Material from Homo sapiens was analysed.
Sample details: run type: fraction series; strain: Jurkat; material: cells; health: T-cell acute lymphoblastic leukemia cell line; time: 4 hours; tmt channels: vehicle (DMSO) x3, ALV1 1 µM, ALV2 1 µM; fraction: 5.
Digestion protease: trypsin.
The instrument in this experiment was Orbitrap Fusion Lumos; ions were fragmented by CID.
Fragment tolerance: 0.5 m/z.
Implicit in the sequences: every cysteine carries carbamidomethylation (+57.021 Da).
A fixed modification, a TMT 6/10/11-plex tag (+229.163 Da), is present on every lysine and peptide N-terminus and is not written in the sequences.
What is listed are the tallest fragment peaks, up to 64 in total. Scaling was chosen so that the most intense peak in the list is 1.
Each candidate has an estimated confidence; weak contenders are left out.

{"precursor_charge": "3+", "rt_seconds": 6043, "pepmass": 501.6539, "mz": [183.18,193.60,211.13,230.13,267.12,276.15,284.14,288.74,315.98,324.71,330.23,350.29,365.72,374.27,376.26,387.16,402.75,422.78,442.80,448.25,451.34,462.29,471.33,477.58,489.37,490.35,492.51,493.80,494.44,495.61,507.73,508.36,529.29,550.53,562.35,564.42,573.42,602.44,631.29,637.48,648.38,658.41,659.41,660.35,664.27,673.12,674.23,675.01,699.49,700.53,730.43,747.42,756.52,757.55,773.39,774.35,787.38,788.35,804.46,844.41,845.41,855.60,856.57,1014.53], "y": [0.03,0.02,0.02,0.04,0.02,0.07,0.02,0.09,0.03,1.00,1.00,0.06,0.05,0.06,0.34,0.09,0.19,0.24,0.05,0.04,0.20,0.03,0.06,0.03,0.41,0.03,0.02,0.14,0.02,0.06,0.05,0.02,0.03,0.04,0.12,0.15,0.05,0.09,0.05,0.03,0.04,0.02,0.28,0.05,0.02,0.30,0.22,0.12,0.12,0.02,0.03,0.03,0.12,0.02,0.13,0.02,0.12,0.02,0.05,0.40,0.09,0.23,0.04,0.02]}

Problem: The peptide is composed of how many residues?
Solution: The peptide has 9 residues.

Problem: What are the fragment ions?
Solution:
324.71  b3++
489.37  y2
376.26  y1
855.60  y6
451.34  b6++
402.75  b5++
564.42  b8++
756.52  y5
699.49  y4
602.44  y3
350.29  y4++
374.27  b4++
471.33  y2-H2O
804.46  b5
507.73  b7++
631.29  b3-NH3
856.57  y6 isotope
648.38  b3
747.42  b4
730.43  b4-NH3
490.35  y2 isotope
1014.53  b7
757.55  y5 isotope
700.53  y4 isotope

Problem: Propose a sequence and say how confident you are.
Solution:
  RFDVGPILK (confidence 0.99)

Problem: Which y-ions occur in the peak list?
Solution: y1, y2, y3, y4, y5 and y6.

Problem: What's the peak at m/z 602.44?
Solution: Peak at m/z 602.44, assigned y3: the last 3 residues (ILK), charge 1+.